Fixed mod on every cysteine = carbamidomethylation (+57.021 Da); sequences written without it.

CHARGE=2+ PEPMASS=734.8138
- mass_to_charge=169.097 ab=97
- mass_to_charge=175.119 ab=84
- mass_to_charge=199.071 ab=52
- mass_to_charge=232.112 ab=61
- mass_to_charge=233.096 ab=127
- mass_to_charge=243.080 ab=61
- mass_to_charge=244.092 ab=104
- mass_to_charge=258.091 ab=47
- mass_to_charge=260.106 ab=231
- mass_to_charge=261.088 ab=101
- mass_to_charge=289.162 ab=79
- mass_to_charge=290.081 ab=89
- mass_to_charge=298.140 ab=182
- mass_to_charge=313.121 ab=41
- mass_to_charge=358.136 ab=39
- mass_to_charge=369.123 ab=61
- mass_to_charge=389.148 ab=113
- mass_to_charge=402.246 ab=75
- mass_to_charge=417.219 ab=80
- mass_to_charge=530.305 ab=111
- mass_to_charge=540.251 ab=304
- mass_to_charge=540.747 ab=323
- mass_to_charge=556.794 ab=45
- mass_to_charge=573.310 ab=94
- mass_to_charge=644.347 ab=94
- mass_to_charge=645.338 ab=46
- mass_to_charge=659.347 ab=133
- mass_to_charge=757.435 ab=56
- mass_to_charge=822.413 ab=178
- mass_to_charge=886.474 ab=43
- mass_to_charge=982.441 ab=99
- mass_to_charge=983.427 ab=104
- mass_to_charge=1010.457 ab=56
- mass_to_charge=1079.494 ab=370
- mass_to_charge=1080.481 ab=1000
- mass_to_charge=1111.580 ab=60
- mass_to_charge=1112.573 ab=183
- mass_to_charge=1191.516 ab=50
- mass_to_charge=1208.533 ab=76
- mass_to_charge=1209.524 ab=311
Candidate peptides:
1. VCEPCYEQLNR with an M+1 precursor (confidence 90%)
Modifications: only the fixed ones; Elemental formula: C60H94N18O21S2; Calculated mass: 1466.6282 Da; Share of listed intensity explained: 36%; Backbone bonds with an ion: 9 of 10; From protein: Hepatocyte growth factor-regulated tyrosine kinase substrate (HGS, O14964); Residues: 211-221; Taxon: Homo sapiens; Measured neutral mass: 1467.613 Da (M+1 peak); Order taken from the database: V1-C2
Fragment ions: {"175.119": "y1", "232.112": "a2", "260.106": "b2", "289.162": "y2", "389.148": "b3", "402.246": "y3", "530.305": "y4", "540.251": "y8^2+", "659.347": "y5", "822.413": "y6", "982.441": "y7", "1079.494": "y8", "1191.516": "y9-NH3", "1208.533": "y9"}

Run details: The material is from Homo sapiens. The protein sample was treated with trypsin for digestion. Fragmentation was done with HCD.